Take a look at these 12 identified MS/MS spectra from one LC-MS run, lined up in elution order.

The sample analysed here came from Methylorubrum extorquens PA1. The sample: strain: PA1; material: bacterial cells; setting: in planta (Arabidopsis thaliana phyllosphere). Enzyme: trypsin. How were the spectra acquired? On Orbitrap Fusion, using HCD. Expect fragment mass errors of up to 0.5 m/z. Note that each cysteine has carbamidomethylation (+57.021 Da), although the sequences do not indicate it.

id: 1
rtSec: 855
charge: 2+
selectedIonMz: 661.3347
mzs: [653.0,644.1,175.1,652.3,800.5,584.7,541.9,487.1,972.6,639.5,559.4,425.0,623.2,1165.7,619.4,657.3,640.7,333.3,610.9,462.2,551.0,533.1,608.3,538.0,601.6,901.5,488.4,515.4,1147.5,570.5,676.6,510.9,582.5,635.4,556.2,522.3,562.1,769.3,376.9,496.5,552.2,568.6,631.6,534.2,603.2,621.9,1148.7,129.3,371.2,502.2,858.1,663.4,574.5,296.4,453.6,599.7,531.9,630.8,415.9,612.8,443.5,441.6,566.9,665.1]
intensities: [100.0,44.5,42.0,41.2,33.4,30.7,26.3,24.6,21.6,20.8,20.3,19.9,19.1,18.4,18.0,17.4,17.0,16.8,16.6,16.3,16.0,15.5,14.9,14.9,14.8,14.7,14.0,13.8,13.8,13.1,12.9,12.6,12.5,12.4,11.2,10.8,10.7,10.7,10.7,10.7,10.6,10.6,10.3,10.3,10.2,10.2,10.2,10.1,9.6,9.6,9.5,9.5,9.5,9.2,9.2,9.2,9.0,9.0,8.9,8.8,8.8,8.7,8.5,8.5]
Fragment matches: 175.1 [y(1) +R], 601.6 [y(5)], 559.4 [y(10)(2+)], 333.3 [b(3) +FGQ], 1147.5 [b(11)], 800.5 [y(7)-NH3], 901.5 [y(8)-NH3], 488.4 [b(5)-NH3], 574.5 [b(6)-H2O or b(11)(2+)], 652.3 [prec-H2O(2+)], 1148.7 [b(11)+i]
Rank 1: FGQATSENVGRR
Confidence: good
Lower-ranked matches: none

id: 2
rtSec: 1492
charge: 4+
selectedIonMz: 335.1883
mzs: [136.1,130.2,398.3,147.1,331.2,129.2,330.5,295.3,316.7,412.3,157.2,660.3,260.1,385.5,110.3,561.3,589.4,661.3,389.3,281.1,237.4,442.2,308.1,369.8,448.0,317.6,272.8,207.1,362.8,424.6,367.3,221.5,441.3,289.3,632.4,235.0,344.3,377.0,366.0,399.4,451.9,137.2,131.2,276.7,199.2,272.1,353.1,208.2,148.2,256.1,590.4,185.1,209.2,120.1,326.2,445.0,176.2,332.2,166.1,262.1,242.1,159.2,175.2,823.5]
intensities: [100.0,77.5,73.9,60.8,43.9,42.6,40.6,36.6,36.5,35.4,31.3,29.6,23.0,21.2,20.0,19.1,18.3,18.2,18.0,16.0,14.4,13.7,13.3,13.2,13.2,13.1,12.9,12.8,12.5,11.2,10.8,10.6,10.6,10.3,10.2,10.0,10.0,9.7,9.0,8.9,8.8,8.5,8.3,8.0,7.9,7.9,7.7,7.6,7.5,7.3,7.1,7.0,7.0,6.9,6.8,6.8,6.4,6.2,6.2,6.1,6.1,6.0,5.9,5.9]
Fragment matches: 147.1 [y(1) +K], 260.1 [y(2) +L], 331.2 [y(3) +A], 166.1 [y(3)(2+)], 589.4 [b(6)], 295.3 [b(6)(2+)], 660.3 [b(7) +A], 823.5 [b(8) +Y], 412.3 [b(8)(2+)], 448.0 [b(9)(2+) +A], 129.2 [y(1)-H2O], 242.1 [y(2)-H2O], 136.1 [immonium Y], 590.4 [b(6)+i]
Rank 1: GSVHAHAYALALK
Confidence: firm
Lower-ranked matches: none

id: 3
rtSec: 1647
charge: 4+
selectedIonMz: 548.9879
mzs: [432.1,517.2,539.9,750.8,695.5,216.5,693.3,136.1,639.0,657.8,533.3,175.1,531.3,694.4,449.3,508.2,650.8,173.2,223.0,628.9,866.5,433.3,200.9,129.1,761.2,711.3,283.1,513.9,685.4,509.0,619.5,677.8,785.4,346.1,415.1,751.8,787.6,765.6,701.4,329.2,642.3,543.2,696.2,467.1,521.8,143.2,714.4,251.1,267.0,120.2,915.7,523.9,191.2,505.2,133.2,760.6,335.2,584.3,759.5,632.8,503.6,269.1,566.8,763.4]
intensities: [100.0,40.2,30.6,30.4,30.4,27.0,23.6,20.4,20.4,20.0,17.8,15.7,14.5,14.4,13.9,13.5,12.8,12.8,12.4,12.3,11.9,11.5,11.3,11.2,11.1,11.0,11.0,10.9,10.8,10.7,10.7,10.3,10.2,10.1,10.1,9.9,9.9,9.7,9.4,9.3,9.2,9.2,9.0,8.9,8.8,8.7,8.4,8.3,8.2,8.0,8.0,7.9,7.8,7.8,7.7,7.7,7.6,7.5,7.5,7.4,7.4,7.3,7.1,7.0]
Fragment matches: 175.1 [y(1) +R], 335.2 [y(2) +C], 432.1 [y(3) +P], 533.3 [y(4) +T], 693.3 [y(5) +C], 696.2 [y(11)(2+)], 760.6 [y(12)(2+) +K], 750.8 [b(12)(2+)], 415.1 [y(3)-NH3], 785.4 [b(6)-NH3], 677.8 [b(11)-H2O(2+)], 173.2 [a(2)], 120.2 [immonium F], 136.1 [immonium Y], 433.3 [y(3)+i]
Rank 1: ISYFYKHESCGQCTPCR
Confidence: firm
Lower-ranked matches: none

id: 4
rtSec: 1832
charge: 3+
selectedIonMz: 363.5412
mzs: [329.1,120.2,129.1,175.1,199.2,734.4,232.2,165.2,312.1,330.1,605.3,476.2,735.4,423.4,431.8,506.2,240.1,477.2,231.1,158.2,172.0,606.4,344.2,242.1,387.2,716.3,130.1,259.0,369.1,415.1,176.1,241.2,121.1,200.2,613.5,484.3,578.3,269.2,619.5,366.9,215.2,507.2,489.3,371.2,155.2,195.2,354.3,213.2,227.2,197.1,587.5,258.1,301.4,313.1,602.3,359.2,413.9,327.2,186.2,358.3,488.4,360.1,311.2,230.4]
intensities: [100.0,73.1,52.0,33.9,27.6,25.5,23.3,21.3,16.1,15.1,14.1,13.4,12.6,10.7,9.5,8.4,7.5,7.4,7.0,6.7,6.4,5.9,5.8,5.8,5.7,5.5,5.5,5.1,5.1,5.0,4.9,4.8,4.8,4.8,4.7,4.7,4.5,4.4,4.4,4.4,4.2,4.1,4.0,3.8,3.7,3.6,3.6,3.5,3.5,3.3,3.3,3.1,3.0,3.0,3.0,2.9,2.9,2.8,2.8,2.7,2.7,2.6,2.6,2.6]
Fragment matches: 175.1 [y(1) +R], 232.2 [y(2) +G], 329.1 [y(3) +P], 165.2 [y(3)(2+)], 476.2 [y(4) +F], 605.3 [y(5) +E], 734.4 [y(6) +E], 431.8 [y(7)(2+) +K], 227.2 [b(2) +LI], 484.3 [b(4) +KE], 215.2 [y(2)-NH3], 311.2 [y(3)-H2O], 312.1 [y(3)-NH3], 199.2 [a(2)], 120.2 [immonium F], 606.4 [y(5)+i], 735.4 [y(6)+i]
Rank 1: LIKEEFPGR
Confidence: firm
Lower-ranked matches: none

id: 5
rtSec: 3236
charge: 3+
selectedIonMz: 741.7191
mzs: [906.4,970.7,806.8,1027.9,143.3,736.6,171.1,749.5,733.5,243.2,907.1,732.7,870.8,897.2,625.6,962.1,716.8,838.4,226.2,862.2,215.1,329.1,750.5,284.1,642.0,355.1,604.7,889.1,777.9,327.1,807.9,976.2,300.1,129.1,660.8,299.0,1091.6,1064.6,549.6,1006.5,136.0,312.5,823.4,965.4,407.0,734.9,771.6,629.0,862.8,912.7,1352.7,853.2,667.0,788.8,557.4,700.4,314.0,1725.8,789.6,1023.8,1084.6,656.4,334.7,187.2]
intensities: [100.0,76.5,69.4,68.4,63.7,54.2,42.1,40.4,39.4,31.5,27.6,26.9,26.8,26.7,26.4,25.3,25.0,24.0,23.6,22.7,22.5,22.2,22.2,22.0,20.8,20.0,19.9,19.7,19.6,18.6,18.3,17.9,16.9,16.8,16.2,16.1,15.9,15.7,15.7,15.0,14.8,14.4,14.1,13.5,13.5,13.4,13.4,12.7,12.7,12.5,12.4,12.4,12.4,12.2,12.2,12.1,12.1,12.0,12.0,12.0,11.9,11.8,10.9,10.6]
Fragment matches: 329.1 [y(3) +PGR], 749.5 [y(7)], 777.9 [y(14)(2+)], 806.8 [y(15)(2+) +G], 870.8 [y(16)(2+) +Q], 906.4 [y(17)(2+) +A], 970.7 [y(18)(2+) +E], 171.1 [b(2) +AV], 284.1 [b(3) +L], 656.4 [b(13)(2+)], 215.1 [y(2)-NH3], 143.3 [a(2)], 838.4 [b(9)-NH3 or b(16)(2+)], 136.0 [immonium Y], 750.5 [y(7)+i]
Rank 1: AVLEAQGSVLTNKYAEGYPGR
Confidence: firm
Lower-ranked matches: none

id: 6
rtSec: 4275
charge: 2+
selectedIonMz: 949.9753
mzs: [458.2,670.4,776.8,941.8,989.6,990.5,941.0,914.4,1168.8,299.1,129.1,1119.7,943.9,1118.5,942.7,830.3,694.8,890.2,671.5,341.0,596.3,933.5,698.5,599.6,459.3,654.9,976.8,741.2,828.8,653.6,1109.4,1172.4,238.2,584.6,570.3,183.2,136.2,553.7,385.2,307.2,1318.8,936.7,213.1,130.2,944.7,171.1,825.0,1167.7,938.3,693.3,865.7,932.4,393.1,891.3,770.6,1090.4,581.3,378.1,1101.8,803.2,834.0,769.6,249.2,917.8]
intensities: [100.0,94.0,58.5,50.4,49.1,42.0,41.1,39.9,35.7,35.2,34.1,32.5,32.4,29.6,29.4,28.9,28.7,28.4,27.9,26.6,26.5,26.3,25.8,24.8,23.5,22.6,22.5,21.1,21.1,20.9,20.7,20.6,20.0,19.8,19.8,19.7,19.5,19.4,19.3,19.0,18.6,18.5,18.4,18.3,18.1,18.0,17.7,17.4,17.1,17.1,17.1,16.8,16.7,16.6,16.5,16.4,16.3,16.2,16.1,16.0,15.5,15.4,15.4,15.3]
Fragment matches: 458.2 [y(4)], 670.4 [y(6) +PD], 769.6 [y(7) +V], 932.4 [y(8) +Y], 989.6 [y(9) +G], 1118.5 [y(10) +E], 1318.8 [y(12) +SL], 581.3 [b(5)], 129.1 [y(1)-H2O], 171.1 [b(2)-H2O], 299.1 [b(3)-H2O], 941.0 [prec-H2O(2+)], 941.8 [prec-NH3(2+)], 136.2 [immonium Y], 459.3 [y(4)+i], 671.5 [y(6)+i]
Rank 1: STQYTSLEGYVPDPTLK
Confidence: good
Lower-ranked matches: none

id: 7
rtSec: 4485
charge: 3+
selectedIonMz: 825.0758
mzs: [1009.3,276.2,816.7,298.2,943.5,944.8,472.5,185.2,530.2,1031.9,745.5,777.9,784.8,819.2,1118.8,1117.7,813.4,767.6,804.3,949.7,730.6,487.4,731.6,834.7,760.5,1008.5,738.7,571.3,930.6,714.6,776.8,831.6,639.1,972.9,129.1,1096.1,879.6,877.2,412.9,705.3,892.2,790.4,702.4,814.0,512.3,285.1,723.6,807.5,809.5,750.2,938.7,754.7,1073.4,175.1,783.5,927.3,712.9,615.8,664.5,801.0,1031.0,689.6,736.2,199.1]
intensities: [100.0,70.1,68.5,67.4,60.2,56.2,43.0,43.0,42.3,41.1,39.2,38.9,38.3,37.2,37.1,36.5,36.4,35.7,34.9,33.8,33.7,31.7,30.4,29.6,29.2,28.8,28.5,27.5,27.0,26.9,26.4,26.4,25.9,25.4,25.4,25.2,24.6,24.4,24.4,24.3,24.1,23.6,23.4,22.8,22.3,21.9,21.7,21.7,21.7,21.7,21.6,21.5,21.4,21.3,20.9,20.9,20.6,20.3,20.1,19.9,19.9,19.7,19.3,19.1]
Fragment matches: 175.1 [y(1) +R], 487.4 [y(4) +AQL], 943.5 [y(8)], 472.5 [y(8)(2+)], 1117.7 [y(10) +SS], 801.0 [y(15)(2+)], 972.9 [y(19)(2+)], 530.2 [b(5)], 745.5 [b(8) +SAG], 512.3 [b(5)-H2O], 819.2 [prec-H2O(3+)]
Rank 1: EGDEVSAGQVVATISSPETEAQLR
Confidence: good
Lower-ranked matches: none

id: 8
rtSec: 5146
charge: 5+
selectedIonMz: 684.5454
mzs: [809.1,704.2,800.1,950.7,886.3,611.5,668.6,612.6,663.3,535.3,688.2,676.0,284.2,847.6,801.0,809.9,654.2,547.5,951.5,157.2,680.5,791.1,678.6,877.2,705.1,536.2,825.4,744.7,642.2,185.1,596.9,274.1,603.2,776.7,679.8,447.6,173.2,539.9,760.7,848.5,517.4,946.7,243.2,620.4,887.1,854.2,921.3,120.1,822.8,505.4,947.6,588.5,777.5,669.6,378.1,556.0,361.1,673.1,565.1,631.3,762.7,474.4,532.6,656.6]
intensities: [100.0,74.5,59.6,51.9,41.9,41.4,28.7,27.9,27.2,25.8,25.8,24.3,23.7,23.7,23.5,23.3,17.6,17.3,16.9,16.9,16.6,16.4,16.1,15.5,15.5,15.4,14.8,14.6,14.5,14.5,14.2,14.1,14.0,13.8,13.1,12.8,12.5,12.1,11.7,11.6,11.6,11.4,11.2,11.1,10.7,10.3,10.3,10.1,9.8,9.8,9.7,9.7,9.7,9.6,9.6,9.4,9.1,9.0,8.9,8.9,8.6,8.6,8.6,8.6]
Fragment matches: 535.3 [y(5)], 663.3 [y(6) +K], 847.6 [y(8) +AI], 946.7 [y(9) +V], 704.2 [y(13)(2+)], 760.7 [y(14)(2+) +I], 243.2 [b(2) +EI], 556.0 [b(11)(2+)], 809.1 [b(15)(2+)], 886.3 [b(17)(2+) +PG], 950.7 [b(18)(2+) +E], 620.4 [b(12)(2+) or a(7)], 120.1 [immonium F], 848.5 [y(8)+i]
Rank 1: EIHGGGPPDHLEFDDPGEIAIEFVAIKPGAYK
Confidence: firm
Lower-ranked matches: none

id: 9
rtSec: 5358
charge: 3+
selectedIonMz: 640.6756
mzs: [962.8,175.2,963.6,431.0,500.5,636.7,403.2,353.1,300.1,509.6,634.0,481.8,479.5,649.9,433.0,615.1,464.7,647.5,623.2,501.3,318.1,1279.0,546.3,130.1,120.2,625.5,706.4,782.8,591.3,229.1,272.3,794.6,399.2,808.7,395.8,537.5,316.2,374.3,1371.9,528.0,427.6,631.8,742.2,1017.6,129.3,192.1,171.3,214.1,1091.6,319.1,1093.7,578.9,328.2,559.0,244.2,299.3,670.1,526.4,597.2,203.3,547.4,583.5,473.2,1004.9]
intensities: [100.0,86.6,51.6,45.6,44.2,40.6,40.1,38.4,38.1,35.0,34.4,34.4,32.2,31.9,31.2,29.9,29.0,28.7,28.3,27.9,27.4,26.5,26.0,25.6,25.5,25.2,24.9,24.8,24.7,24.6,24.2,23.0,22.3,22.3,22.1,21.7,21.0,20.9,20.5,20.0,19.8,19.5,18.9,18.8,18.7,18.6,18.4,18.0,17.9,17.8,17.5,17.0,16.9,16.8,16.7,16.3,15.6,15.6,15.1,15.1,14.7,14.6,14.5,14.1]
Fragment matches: 244.2 [y(2) +PK], 500.5 [y(5) +GAK], 647.5 [y(6) +F], 794.6 [y(7) +F], 433.0 [y(8)(2+) +A], 962.8 [y(9) +P], 481.8 [y(9)(2+)], 1091.6 [y(10) +E], 546.3 [y(10)(2+)], 464.7 [y(12)(3+) +LW], 597.2 [y(16)(3+)], 203.3 [b(2) +MA], 318.1 [b(3) +D], 479.5 [b(8)(2+)], 130.1 [y(1)-NH3], 537.5 [y(10)-H2O(2+)], 300.1 [b(3)-H2O], 625.5 [b(6)-H2O], 175.2 [a(2)], 120.2 [immonium F], 963.6 [y(9)+i]
Rank 1: MADLVLWEPAFFGAKPK
Confidence: firm
Lower-ranked matches: none

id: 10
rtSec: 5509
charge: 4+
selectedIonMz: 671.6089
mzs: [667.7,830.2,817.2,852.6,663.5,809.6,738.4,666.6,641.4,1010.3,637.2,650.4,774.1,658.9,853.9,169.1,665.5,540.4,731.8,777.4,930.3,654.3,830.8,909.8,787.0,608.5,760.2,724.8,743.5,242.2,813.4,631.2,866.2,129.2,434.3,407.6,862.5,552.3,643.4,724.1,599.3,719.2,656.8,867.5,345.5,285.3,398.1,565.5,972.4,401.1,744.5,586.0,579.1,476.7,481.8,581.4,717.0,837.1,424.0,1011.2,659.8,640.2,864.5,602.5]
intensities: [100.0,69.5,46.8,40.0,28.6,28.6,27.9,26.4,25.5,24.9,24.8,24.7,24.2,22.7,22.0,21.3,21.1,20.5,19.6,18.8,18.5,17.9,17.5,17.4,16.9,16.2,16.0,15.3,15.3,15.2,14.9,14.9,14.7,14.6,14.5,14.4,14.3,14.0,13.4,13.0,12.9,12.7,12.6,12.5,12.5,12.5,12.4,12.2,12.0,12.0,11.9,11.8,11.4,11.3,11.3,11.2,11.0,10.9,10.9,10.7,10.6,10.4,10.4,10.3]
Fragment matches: 666.6 [y(12)(2+)], 724.1 [y(13)(2+) +D], 817.2 [y(15)(2+) +DA], 852.6 [y(16)(2+) +A], 1010.3 [y(19)(2+) +SDL], 830.2 [y(23)(3+)], 665.5 [b(6)], 867.5 [b(8) +SD], 434.3 [b(8)(2+)], 169.1 [a(2)]
Rank 1: PVLNLKSDLADADDLETLMAGIGRR
Confidence: firm
Lower-ranked matches: none

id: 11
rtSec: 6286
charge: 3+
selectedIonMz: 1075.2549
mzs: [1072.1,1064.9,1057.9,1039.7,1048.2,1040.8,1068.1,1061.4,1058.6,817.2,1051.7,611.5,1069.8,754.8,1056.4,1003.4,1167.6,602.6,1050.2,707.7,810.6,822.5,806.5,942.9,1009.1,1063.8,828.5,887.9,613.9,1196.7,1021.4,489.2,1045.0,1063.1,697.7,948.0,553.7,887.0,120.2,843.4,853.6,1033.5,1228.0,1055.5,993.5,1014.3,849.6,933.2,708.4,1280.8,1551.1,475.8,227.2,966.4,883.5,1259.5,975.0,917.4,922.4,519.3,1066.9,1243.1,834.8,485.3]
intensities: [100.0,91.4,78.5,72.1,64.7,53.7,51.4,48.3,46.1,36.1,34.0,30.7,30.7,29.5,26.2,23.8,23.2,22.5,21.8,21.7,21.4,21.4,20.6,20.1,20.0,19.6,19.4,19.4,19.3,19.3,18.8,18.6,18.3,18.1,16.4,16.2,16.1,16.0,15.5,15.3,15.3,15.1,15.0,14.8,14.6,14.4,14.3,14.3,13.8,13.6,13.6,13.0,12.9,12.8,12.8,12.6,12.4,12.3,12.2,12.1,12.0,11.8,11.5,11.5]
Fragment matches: 489.2 [y(4)], 602.6 [y(5) +L], 843.4 [y(8) +AAV], 1039.7 [y(10) +PV], 1167.6 [y(11) +Q], 1280.8 [y(12) +L], 834.8 [y(16)(2+)], 1072.1 [y(21)(2+)], 810.6 [b(8)], 822.5 [b(17)(2+)], 922.4 [b(19)(2+) +QA], 1063.1 [y(21)-H2O(2+)], 485.3 [a(5)], 853.6 [a(9)], 120.2 [immonium F], 1040.8 [y(10)+i]
Rank 1: LRDGAALLALSAEAGFSQATLQPVAAVLGQER
Confidence: good
Lower-ranked matches: none

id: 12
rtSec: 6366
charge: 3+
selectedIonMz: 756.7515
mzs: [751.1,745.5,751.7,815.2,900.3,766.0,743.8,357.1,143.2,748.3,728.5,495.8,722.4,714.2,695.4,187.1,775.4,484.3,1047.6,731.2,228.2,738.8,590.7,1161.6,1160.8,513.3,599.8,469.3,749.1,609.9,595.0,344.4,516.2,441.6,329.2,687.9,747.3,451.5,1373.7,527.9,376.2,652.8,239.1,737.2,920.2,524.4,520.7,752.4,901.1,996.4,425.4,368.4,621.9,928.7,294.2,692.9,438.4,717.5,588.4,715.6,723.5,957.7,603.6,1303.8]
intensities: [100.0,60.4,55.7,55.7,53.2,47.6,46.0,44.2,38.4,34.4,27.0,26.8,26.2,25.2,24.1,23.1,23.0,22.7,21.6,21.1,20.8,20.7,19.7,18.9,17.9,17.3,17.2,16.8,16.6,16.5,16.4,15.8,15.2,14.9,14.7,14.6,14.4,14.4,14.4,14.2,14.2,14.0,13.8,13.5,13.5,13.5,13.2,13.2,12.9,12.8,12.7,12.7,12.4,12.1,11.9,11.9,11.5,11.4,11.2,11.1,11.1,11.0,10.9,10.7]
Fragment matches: 376.2 [y(4)], 513.3 [y(5) +H], 775.4 [y(7) +VY], 1047.6 [y(10) +SNA], 524.4 [y(10)(2+)], 1160.8 [y(11) +I], 1373.7 [y(14) +AAA], 737.2 [y(15)(2+) +V], 815.2 [y(17)(2+) +VG], 900.3 [y(19)(2+) +GI], 228.2 [b(3) +GLG], 357.1 [b(4) +E], 187.1 [y(2)-NH3], 143.2 [a(2)], 329.2 [a(4)], 751.1 [prec-H2O(3+)]
Rank 1: GLGEIGIVGVAAAISNAVYHATGK
Confidence: good
Lower-ranked matches: none